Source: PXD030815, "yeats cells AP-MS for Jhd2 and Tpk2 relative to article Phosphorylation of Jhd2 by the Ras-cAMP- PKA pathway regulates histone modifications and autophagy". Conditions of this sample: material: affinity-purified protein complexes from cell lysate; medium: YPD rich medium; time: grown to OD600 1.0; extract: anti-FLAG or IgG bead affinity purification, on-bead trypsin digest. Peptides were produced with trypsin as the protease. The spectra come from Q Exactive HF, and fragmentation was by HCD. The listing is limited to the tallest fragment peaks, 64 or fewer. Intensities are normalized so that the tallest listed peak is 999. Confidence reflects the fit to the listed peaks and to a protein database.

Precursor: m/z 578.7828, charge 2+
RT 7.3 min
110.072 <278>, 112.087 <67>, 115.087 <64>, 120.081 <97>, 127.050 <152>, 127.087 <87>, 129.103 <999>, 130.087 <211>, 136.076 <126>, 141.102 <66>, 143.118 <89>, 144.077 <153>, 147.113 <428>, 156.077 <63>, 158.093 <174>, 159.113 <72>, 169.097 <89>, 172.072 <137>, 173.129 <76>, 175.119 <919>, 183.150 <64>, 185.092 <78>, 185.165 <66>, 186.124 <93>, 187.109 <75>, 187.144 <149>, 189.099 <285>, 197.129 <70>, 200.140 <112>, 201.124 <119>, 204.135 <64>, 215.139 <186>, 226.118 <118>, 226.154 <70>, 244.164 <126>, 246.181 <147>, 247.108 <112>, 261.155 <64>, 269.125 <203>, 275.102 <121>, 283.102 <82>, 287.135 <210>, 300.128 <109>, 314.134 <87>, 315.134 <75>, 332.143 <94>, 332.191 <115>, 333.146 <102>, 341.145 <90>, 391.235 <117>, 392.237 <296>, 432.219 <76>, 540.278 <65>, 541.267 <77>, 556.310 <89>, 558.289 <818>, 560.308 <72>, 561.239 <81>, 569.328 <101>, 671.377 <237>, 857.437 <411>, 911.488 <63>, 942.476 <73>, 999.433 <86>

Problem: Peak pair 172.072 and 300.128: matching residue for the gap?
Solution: Gap of 128.056 observed, consistent with residue mass 128.059 for glutamine (Q).

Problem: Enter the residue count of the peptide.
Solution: Its length is 10 residues.

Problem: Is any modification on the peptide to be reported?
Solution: Yes, report carbamidomethylation on the N-terminus.

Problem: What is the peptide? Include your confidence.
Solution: (+57.02)-NQGELPENAK (0.90)

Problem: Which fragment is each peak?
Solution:
147.113: y1
332.191: y3
558.289: y5
671.377: y6
857.437: y8
172.072: b1
300.128: b2
129.103: y1-H2O
130.087: y1-NH3
200.140: y2-H2O
201.124: y2-NH3
540.278: y5-H2O
541.267: y5-NH3
283.102: b2-NH3
144.077: a1
341.145: internal-PEN